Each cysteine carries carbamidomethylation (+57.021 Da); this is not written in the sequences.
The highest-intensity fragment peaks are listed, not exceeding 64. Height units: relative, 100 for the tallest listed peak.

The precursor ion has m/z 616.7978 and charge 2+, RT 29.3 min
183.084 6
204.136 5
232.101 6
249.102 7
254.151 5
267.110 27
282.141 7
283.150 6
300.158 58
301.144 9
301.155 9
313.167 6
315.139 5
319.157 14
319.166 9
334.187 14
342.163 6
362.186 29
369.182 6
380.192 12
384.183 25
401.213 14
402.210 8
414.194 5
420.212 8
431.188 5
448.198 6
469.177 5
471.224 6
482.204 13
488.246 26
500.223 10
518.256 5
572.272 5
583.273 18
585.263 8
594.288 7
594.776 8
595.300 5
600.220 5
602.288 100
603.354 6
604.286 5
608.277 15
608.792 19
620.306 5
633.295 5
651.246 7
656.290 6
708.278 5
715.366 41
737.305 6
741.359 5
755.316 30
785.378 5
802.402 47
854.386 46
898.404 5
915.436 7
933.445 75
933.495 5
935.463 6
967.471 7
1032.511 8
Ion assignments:
282.141	b3-H2O+
300.158	b3+
384.183	y3-NH3+
401.213	y3+
488.246	y4+
585.263	y5-NH3+
602.288	y5+
715.366	y6+
785.378	y7-NH3+
802.402	y7+
915.436	y8-H2O+
933.445	y8+
1032.511	y9+
Best hit: EAVMSINSPER
ID confidence: high, 99%
Mods: none; Chemical formula: C50H85N15O19S; Theoretical neutral mass: 1231.5867 Da; Explained intensity: 47%; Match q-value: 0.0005; Measured neutral mass: 1231.581 Da

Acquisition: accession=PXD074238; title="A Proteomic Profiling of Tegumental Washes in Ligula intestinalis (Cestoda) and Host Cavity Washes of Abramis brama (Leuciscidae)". The sample: extract: PBS wash with protease inhibitors. For digestion, trypsin was used. Analysis was carried out on timsTOF Pro.